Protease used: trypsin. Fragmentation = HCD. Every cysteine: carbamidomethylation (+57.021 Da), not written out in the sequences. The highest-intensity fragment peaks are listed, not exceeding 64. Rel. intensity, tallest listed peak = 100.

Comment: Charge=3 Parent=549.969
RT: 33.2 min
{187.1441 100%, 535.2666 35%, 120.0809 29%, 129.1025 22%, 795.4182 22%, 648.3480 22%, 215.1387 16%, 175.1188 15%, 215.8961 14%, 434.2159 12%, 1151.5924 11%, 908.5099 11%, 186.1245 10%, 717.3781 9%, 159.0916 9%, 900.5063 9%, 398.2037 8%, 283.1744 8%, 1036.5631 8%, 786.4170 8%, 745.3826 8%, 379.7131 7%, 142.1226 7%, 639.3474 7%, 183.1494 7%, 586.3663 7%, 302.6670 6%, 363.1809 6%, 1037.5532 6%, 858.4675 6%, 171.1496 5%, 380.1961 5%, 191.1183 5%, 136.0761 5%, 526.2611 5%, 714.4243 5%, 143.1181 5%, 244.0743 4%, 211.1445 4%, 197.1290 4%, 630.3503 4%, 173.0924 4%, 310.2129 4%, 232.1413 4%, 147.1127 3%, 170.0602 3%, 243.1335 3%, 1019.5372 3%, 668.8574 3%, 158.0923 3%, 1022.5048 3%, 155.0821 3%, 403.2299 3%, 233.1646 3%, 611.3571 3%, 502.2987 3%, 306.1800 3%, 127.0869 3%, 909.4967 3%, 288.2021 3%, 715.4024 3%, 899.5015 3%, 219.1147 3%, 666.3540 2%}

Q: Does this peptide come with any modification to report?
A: None to report.

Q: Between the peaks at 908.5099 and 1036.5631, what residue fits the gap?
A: That is a gap of 128.0532, so it matches glutamine (Q) (residue mass 128.0586).

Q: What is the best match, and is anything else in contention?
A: TIPGKDQLFITAMGR [almost certain]

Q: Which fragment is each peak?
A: 120.0809 Imm-F; 127.0869 int(PG-CO); 155.0821 int(PG); 158.0923 y(1)-NH3; 173.0924 int(TA); 175.1188 y(1); 183.1494 int(IP-CO); 186.1245 int(GK); 187.1441 a(2); 197.1290 b(2)-H2O; 211.1445 int(IP); 215.1387 b(2); 232.1413 y(2); 283.1744 int(PGK); 363.1809 y(3); 398.2037 int(PGKD); 434.2159 y(4); 526.2611 int(PGKDQ); 535.2666 y(5); 639.3474 int(PGKDQL); 648.3480 y(6); 668.8574 y(12)²⁺; 717.3781 y(13)²⁺; 795.4182 y(7); 908.5099 y(8); 1019.5372 y(9)-NH3; 1036.5631 y(9); 1151.5924 y(10)
Likely interfering peptide: ELIDQVLDR [z=2] - 243.1335 b(2); 403.2299 y(3); 502.2987 y(4); 745.3826 y(6); 858.4675 y(7)